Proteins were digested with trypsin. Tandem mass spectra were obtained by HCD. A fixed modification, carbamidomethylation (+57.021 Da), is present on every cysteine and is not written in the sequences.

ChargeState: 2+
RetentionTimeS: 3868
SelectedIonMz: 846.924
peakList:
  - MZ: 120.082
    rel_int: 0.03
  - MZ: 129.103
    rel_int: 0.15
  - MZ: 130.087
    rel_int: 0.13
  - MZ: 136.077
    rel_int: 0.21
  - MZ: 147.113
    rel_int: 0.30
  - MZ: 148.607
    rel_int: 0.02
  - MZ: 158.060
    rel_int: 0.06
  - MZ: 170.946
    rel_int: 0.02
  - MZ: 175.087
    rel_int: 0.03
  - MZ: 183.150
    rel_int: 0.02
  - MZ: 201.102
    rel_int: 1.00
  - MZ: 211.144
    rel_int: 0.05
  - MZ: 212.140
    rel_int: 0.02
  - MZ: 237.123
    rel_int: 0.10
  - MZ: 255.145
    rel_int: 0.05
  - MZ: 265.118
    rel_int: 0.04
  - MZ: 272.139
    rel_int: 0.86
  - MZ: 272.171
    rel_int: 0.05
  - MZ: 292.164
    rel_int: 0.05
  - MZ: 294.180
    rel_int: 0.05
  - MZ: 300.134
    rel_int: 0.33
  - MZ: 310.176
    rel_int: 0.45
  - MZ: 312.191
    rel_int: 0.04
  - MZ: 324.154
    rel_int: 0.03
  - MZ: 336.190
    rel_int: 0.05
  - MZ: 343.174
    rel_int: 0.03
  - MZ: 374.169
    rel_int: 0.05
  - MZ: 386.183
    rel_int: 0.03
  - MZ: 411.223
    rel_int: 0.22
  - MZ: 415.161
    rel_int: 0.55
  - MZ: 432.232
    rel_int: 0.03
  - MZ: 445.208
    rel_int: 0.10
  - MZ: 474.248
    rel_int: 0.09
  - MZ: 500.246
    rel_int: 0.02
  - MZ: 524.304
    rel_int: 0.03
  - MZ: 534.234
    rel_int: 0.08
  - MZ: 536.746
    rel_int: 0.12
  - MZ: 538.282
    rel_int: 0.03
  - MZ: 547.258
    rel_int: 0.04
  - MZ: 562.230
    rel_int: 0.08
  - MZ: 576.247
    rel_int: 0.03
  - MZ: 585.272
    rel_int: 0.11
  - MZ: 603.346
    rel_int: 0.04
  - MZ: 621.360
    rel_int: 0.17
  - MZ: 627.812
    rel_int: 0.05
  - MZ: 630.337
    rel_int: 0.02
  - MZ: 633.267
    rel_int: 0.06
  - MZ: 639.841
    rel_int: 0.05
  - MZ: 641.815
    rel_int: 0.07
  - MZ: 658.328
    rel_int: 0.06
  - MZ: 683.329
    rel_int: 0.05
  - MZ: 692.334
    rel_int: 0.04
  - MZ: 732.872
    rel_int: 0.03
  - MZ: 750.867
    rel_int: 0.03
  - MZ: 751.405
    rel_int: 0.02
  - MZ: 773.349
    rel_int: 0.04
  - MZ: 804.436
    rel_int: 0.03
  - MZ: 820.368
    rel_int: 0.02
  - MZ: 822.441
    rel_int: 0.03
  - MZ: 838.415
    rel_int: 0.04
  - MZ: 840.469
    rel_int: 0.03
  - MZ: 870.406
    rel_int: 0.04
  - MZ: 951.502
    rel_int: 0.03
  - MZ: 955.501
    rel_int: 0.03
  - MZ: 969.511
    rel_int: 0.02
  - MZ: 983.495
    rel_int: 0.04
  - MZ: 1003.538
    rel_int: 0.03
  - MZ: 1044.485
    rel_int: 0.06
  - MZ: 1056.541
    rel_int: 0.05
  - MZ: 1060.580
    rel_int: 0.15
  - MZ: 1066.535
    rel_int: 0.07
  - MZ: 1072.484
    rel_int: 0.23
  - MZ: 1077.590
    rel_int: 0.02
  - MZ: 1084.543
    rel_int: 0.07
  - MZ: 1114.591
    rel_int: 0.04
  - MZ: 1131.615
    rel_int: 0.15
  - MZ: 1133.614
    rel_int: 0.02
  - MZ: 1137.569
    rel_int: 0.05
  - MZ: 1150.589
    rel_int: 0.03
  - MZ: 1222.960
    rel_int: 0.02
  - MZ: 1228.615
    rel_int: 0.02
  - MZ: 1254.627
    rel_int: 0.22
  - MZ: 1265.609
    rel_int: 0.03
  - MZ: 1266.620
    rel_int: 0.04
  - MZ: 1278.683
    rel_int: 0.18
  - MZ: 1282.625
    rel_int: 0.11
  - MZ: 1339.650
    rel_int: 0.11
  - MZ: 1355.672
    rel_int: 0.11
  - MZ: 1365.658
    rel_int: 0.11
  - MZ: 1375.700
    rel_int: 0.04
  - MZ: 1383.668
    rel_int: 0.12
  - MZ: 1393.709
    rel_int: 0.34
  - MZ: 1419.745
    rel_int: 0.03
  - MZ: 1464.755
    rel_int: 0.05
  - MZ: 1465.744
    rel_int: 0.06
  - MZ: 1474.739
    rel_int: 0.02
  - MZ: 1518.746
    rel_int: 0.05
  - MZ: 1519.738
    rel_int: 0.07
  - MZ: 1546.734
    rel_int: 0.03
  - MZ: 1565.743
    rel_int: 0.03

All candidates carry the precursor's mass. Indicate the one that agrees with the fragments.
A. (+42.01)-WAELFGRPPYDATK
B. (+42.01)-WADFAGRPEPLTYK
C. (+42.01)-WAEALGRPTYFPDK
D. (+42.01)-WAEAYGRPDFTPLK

(+42.01)-WADFAGRPEPLTYK, candidate B. Totals of matched b and y ions: 8 for A, 24 for B, 6 for C and 6 for D.

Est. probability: 0.99
Fragment annotation:
147.113 y1 +K
310.176 y2 +Y
411.223 y3 +T
524.304 y4 +L
621.360 y5 +P
1060.580 y9
1131.615 y10 +A
1278.683 y11 +F
639.841 y11 2+
1393.709 y12 +D
1464.755 y13 +A
732.872 y13 2+
300.134 b2 +(+42.01)-WA
415.161 b3 +D
562.230 b4 +F
633.267 b5 +A
1072.484 b9
536.746 b9 2+
585.272 b10 2+ +P
1282.625 b11 +L
641.815 b11 2+
1383.668 b12 +T
692.334 b12 2+
1546.734 b13 +Y
129.103 y1-H2O
130.087 y1-NH3
292.164 y2-H2O
603.346 y5-H2O
1114.591 y10-NH3
1375.700 y12-H2O
1365.658 b12-H2O
683.329 b12-H2O 2+
201.102 a1
272.139 a2
534.234 a4
1044.485 a9
1254.627 a11
1355.672 a12
1518.746 a13
838.415 prec-NH3 2+
183.150 PL-CO internal
211.144 PL internal
237.123 TY-CO internal
265.118 TY internal
294.180 PLT-H2O internal
312.191 PLT internal
324.154 PEP internal
432.232 FAGR internal
120.082 imm(F)
136.077 imm(Y)
1519.738 a13 iso1